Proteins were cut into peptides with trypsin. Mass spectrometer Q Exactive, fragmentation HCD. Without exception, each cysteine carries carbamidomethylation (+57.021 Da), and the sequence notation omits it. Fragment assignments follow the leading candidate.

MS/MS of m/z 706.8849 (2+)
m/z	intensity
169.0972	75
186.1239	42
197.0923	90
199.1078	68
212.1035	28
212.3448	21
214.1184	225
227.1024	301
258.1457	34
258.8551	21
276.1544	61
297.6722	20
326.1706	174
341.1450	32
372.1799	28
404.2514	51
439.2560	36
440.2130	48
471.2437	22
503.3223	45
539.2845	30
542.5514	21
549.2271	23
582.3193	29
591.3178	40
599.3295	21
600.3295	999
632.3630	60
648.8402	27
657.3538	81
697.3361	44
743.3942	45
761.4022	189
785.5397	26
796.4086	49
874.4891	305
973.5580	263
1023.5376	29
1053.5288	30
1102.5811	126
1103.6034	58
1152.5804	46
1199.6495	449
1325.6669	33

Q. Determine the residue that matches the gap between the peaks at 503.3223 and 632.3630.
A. Between the peaks lies a gap of 129.0407, matching glutamate (E), for which the residue mass is 129.0426.

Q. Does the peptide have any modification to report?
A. No, nothing to report.

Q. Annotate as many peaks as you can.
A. 276.1544 y2+ +EK | 404.2514 y3+ +K | 503.3223 y4+ +V | 632.3630 y5+ +E | 761.4022 y6+ +E | 874.4891 y7+ +I | 973.5580 y8+ +V | 1102.5811 y9+ +E | 1199.6495 y10+ +P | 600.3295 y10++ | 657.3538 y11++ +N | 214.1184 b2+ +VN | 440.2130 b4+ +PE | 539.2845 b5+ +V | 258.1457 y2-H2O+ | 743.3942 y6-H2O+ | 591.3178 y10-H2O++ | 648.8402 y11-NH3++ | 197.0923 b2-NH3+ | 186.1239 a2+ | 199.1078 internal PE-CO | 212.1035 internal NP | 227.1024 internal PE | 326.1706 internal PEV | 341.1450 internal NPE | 372.1799 internal IEE | 439.2560 internal PEVI | 471.2437 internal EVIE | 697.3361 internal PEVIEE

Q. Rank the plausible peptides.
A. VNPEVIEEVKEK, near certain

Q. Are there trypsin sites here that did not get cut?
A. 1 skipped, after K10.

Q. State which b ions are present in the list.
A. b2, b4 and b5.